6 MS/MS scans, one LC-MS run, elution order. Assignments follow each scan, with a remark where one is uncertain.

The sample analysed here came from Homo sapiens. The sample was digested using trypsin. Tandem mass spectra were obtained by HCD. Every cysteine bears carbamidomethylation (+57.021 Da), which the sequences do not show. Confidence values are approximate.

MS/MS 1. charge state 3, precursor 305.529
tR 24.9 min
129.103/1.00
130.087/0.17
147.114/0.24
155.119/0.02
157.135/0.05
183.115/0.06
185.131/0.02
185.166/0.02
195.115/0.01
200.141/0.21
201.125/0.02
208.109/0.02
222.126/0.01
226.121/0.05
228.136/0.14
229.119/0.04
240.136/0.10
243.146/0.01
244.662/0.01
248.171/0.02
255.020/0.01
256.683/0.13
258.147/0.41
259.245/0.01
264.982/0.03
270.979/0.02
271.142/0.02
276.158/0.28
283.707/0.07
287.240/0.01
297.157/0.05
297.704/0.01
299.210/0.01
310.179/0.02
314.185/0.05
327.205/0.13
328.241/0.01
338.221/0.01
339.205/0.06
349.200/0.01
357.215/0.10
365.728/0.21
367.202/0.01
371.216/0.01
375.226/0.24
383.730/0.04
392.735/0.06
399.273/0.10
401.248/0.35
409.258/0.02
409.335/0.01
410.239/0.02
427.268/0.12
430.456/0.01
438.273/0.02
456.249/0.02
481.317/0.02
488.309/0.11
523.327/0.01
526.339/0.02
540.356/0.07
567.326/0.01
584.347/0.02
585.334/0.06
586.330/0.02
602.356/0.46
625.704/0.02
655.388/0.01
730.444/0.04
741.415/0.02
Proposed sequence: LAKNLVEK
Assignment confidence: 0.70
Alternatives: IAKNLVEK, probability 0.30
Mass alone cannot separate the I and L versions.
Peak identities (best match):
129.103 y_1-H2O
130.087 y_1-NH3
147.114 y_1
157.135 a_2
185.131 b_2
200.141 int AK
201.125 int VE-CO
228.136 int NL
229.119 int VE
243.146 int KN
244.662 y_4²⁺
258.147 y_2-H2O
276.158 y_2
314.185 int AKN
327.205 int NLV
357.215 y_3-H2O
365.728 y_6²⁺
375.226 y_3
392.735 y_7-NH3²⁺
399.273 a_4
401.248 y_7²⁺
409.258 b_4-H2O
410.239 b_4-NH3
427.268 b_4
456.249 int NLVE
488.309 y_4
523.327 b_5-NH3
540.356 b_5
584.347 y_5-H2O
585.334 y_5-NH3
602.356 y_5
730.444 y_6

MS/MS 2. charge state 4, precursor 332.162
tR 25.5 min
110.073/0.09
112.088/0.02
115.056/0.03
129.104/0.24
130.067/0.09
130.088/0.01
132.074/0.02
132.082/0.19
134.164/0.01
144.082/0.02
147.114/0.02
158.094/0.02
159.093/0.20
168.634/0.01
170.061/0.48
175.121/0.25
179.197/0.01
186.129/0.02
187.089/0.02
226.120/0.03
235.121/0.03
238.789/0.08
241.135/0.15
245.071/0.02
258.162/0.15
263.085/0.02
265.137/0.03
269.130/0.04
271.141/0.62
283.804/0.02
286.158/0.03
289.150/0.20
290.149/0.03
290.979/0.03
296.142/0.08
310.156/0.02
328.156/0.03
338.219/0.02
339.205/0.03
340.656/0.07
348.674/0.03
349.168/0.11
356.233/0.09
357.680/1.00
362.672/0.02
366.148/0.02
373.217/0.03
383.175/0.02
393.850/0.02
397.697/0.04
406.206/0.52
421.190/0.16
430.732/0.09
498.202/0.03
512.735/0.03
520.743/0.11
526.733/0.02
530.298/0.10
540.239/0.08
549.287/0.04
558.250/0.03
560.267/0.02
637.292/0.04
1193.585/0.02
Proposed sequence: WVNDPHRMDR
Assignment confidence: 0.99
Cleavages seen: 7 of 9
Peak identities:
110.073 Imm-H
112.088 Imm-R-NH3
158.094 y_1-NH3
159.093 Imm-W
175.121 y_1
235.121 int PH
238.789 y_5³⁺
258.162 a_2
271.141 y_6³⁺
286.158 b_2
289.150 y_4²⁺
290.149 y_2
348.674 y_5-H2O²⁺
349.168 y_5-NH3²⁺
357.680 y_5²⁺
383.175 b_3-NH3
397.697 y_6-NH3²⁺
406.206 y_6²⁺
421.190 y_3
498.202 b_4-NH3
520.743 y_8²⁺
540.239 int HRMD
560.267 y_4-NH3
637.292 int PHRMD

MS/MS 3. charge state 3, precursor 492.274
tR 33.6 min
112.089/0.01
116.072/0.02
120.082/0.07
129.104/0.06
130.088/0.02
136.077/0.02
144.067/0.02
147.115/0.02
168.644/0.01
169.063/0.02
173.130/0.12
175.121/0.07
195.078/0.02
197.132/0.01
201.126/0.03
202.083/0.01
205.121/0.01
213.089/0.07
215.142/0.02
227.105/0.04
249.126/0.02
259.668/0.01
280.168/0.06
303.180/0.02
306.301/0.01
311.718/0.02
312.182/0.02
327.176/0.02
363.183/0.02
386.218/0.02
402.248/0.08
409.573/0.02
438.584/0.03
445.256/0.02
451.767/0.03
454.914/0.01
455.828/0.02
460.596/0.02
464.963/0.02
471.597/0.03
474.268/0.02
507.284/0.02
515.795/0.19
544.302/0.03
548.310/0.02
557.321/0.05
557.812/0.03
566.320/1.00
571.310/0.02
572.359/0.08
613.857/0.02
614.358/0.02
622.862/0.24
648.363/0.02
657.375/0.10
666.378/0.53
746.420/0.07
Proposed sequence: (+42.01)-TSLTQRSSGLVQR
Assignment confidence: 0.99
Cleavages seen: 10 of 12
Peak identities:
112.089 Imm-R-NH3
116.072 a_1
144.067 b_1
173.130 int SL-CO
175.121 y_1
197.132 int LT-H2O
201.126 int SL
213.089 b_2-H2O
215.142 int LT
303.180 y_2
386.218 int TQR
402.248 y_3
451.767 y_8²⁺
507.284 y_9-NH3²⁺
515.795 y_9²⁺
557.812 y_10-NH3²⁺
566.320 y_10²⁺
572.359 y_5
613.857 y_11-H2O²⁺
614.358 y_11-H2O²⁺ isotope
622.862 y_11²⁺
657.375 y_12-H2O²⁺
666.378 y_12²⁺
746.420 y_7

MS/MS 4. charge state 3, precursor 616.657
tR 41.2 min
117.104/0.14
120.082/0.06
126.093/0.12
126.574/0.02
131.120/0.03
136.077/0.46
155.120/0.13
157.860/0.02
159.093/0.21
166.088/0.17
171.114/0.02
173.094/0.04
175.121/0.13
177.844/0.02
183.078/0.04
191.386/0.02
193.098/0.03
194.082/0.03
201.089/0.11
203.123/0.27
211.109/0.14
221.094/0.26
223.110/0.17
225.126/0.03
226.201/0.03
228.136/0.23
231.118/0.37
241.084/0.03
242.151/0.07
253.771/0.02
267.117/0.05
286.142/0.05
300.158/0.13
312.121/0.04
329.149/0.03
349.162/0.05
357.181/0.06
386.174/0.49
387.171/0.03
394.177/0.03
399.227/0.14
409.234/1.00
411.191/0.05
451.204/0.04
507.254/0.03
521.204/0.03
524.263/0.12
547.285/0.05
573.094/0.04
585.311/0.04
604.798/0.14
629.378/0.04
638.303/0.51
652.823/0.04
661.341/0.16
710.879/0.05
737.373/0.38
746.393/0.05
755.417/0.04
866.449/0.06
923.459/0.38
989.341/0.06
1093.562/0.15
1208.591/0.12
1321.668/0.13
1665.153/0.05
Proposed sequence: VQEAVLDK(+42.01)WVNDPHR
Assignment confidence: 0.99
Cleavages seen: 12 of 14
Peak identities:
126.093 Imm-K(ac)-NH3
159.093 Imm-W
171.114 int AV
173.094 int EA-CO
175.121 y_1
183.078 int EA-H2O
201.089 int EA
211.109 b_2-NH3
228.136 b_2
286.142 int DK(+42.01)
300.158 int EAV
329.149 int QEA
357.181 b_3
399.227 int LDK(+42.01)
409.234 y_3
411.191 b_4-NH3
524.263 y_4
547.285 y_8²⁺
585.311 int LDK(+42.01)W
604.798 y_9²⁺
638.303 y_5
652.823 y_10-NH3²⁺
661.341 y_10²⁺
710.879 y_11²⁺
737.373 y_6
746.393 y_12²⁺
923.459 y_7
1093.562 y_8
1208.591 y_9
1321.668 y_10

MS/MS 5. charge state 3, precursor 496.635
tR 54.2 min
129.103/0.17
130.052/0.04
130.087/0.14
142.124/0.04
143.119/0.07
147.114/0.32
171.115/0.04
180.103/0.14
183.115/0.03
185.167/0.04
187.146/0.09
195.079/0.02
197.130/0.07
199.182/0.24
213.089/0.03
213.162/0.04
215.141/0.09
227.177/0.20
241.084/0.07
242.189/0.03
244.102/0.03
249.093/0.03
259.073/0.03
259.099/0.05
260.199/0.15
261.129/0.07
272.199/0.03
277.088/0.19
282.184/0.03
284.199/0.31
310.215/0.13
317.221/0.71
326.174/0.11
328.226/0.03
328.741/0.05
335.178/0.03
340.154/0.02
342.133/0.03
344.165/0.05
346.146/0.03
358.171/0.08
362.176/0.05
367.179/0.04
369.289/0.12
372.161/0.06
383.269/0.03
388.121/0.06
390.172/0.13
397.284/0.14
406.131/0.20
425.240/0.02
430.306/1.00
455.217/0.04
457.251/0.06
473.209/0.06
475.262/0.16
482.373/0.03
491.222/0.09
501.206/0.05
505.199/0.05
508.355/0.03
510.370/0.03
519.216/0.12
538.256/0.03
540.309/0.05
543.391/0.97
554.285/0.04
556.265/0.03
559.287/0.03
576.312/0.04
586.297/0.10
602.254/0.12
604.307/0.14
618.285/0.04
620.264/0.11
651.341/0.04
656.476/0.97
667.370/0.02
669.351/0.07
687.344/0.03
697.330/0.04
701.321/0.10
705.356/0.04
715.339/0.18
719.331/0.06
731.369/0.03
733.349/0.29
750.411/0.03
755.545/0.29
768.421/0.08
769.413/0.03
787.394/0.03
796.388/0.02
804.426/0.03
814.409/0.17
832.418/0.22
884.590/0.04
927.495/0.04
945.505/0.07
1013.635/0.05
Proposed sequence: LTLM(+15.99)EEVLLLGLK
Assignment confidence: 0.99
Cleavages seen: 11 of 12
Peak identities:
129.103 y_1-H2O
130.087 y_1-NH3
143.119 int LG-CO
147.114 y_1
171.115 int LG
185.167 int VL-CO
187.146 a_2
197.130 b_2-H2O
199.182 int LL-CO
213.162 int VL
215.141 b_2
227.177 int LL
242.189 y_2-H2O
249.093 int M(+15.99)E-CO
260.199 y_2
261.129 int LM(+15.99)
272.199 y_5²⁺
277.088 int M(+15.99)E
284.199 int LLG
310.215 b_3-H2O
317.221 y_3
328.226 b_3
328.741 y_6²⁺
344.165 int TLM(+15.99)-H2O
362.176 int TLM(+15.99)
372.161 int LM(+15.99)E-H2O
388.121 int M(+15.99)EE-H2O
390.172 int LM(+15.99)E
397.284 int LLLG
406.131 int M(+15.99)EE
430.306 y_4
457.251 b_4-H2O
475.262 b_4
491.222 int TLM(+15.99)E
505.199 int M(+15.99)EEV
519.216 int LM(+15.99)EE
540.309 b_5-CH4SO
543.391 y_5
576.312 a_5
586.297 b_5-H2O
604.307 b_5
656.476 y_6
669.351 b_6-CH4SO
705.356 a_6
715.339 b_6-H2O
733.349 b_6
755.545 y_7
768.421 b_7-CH4SO
804.426 a_7
814.409 b_7-H2O
832.418 b_7
884.590 y_8
927.495 b_8-H2O
945.505 b_8
1013.635 y_9

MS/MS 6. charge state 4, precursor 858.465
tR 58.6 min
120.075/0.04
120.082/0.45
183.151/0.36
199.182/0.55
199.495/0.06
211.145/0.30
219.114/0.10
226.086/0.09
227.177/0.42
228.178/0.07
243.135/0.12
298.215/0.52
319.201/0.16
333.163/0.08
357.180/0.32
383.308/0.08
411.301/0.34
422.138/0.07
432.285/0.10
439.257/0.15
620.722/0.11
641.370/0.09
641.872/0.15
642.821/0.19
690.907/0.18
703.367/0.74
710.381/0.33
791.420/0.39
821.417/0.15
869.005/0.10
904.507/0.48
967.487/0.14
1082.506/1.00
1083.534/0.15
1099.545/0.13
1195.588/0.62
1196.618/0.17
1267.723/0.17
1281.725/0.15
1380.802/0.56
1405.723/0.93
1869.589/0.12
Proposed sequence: LLALIYLAHASDVLENAFAPLLDEQYDLATK
Assignment confidence: 0.90
Cleavages seen: 14 of 30
Peak identities:
120.082 Imm-F
183.151 int PL-CO
199.182 a_2
211.145 int PL
219.114 int AF
227.177 b_2
243.135 int LE
298.215 b_3
319.201 y_3
357.180 int LEN
383.308 a_4
411.301 b_4
432.285 y_4
439.257 int PLLD
641.370 b_12²⁺
690.907 b_13²⁺
703.367 y_12²⁺
710.381 y_6
821.417 y_7-NH3
869.005 b_16²⁺
904.507 b_17²⁺
967.487 y_8
1082.506 y_9
1195.588 y_10
1281.725 b_12
1380.802 b_13
1405.723 y_12